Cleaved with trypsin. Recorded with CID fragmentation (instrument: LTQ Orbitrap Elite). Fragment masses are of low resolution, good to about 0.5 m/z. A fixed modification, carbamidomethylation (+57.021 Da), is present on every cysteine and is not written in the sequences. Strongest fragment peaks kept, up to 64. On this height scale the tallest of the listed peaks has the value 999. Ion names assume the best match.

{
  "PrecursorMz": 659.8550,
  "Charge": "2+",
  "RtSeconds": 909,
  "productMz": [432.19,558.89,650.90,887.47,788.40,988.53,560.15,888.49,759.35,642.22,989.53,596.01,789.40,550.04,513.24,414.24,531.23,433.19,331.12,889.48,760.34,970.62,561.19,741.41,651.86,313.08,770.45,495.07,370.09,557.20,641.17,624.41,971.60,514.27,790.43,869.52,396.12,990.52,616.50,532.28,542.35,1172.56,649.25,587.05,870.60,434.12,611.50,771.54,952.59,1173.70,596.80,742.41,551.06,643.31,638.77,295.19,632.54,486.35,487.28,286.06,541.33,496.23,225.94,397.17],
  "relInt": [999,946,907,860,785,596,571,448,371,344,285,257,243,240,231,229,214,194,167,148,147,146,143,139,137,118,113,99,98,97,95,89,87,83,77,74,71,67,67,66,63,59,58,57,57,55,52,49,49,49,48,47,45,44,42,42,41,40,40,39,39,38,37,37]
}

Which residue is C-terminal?
Lysine, written K.

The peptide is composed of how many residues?
The peptide has 12 residues.

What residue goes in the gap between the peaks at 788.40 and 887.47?
Observed difference: 99.07. Matching residue: valine (V). Residue mass: 99.07.

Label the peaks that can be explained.
560.15 y_5, 788.40 y_7, 887.47 y_8, 988.53 y_9, 495.07 y_9²⁺, 558.89 y_10²⁺, 616.50 y_11²⁺, 331.12 b_3, 531.23 b_5, 759.35 b_7, 1172.56 b_11, 542.35 y_5-H2O, 770.45 y_7-H2O, 550.04 y_10-H2O²⁺, 313.08 b_3-H2O, 513.24 b_5-H2O, 642.22 b_6-H2O, 741.41 b_7-H2O, 414.24 b_4-H2O or y_4-H2O, 432.19 y_4 or b_4, 650.90 precursor-H2O²⁺, 532.28 b_5 iso1, 561.19 y_5 iso1, 760.34 b_7 iso1, 771.54 y_7-H2O iso1, 789.40 y_7 iso1, 888.49 y_8 iso1, 989.53 y_9 iso1, 1173.70 b_11 iso1

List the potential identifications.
{"SDKTVEVKPGMK": "confident, 99%"}

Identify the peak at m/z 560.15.
For m/z 560.15, the assignment is y_5: the last 5 residues (KPGMK), charge 1+.

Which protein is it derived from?
Histone acetyltransferase p300 (EP300, Q09472), residues 1329 to 1340; number of other genes with the same peptide: 1.